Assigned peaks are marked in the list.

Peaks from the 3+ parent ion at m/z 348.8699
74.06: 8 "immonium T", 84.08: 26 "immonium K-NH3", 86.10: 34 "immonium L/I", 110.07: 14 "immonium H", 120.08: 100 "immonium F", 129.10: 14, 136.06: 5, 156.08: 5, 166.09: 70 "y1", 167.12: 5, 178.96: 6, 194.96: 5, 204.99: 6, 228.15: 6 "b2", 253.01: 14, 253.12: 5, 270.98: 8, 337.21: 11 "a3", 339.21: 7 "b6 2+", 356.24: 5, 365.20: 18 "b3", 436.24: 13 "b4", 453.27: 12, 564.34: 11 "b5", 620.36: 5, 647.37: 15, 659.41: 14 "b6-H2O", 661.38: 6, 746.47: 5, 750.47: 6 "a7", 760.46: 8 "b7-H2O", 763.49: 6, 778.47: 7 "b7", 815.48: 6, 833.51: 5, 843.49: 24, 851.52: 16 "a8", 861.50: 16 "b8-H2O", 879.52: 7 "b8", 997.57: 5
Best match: RAHAKLTTF 0.99
Modified residues: none; Molecular formula: C47H77N15O12; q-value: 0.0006; From protein: Kinetochore-associated protein 1 (KNTC1, P50748); Neutral mass: 1043.588 Da; Order not shown by the fragments: R1-A2

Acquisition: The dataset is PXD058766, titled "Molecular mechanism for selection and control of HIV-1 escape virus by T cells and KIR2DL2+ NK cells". The study covers Homo sapiens and Human immunodeficiency virus 1. Conditions of this sample: strain: CD4.221-C*12:02; material: B lymphoblastoid cells; treatment: HIV-1 NL4-3 PolV472A infection; genotype: virus Pol V472A mutant; time: 3 days post infection; extract: HLA class I peptides (W6/32 immunoprecipitation); fraction: odd fraction pool. The spectra come from peptides that were not subjected to protease digestion. MS instrument: Q Exactive HF.